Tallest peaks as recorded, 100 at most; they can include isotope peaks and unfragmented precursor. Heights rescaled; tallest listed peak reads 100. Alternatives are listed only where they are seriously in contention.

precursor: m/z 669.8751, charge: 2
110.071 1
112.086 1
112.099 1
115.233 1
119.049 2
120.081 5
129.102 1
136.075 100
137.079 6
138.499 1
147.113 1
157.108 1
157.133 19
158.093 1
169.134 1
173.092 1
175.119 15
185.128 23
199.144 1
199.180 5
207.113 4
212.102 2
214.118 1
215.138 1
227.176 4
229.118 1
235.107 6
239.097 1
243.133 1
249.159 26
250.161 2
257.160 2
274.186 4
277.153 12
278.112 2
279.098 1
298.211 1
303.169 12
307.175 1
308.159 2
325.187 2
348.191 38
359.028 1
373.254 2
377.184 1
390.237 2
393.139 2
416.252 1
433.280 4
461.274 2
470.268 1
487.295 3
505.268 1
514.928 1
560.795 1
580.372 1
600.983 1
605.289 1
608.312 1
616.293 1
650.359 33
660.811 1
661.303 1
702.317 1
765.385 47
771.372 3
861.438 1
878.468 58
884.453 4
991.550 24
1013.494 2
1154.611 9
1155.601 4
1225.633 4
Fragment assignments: 175.119: y1, 274.186: y2, 373.254: y3, 487.295: y4, 650.359: y5, 765.385: y6, 878.468: y7, 991.550: y8, 1154.611: y9, 185.128: b2, 348.191: b3, 461.274: b4, 157.108: y1-H2O, 158.093: y1-NH3, 257.160: y2-NH3, 470.268: y4-NH3, 861.438: y7-NH3, 157.133: a2, 433.280: a4, 199.144: internal-VV, 199.180: internal-LI-CO, 207.113: internal-AY-CO, 214.118: internal-NV, 227.176: internal-LI, 229.118: internal-ID, 235.107: internal-AY, 249.159: internal-YL-CO, 277.153: internal-YL, 278.112: internal-YN, 279.098: internal-DY, 390.237: internal-YLI, 393.139: internal-DYN, 112.086: immonium R-NH3, 136.075: immonium Y, 137.079: immonium Y isotope, 250.161: internal-YL-CO isotope
Peptide matches:
  LAYLIDYNVVR 99%
Formula: C63H99N15O17 | Monoisotopic mass: 1337.7343 Da | Explained intensity: 87% | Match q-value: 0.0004

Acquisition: Enzyme: trypsin. Measured on Q Exactive. Fragment m/z values are singly charged equivalents where a charge could be assigned, and as recorded otherwise.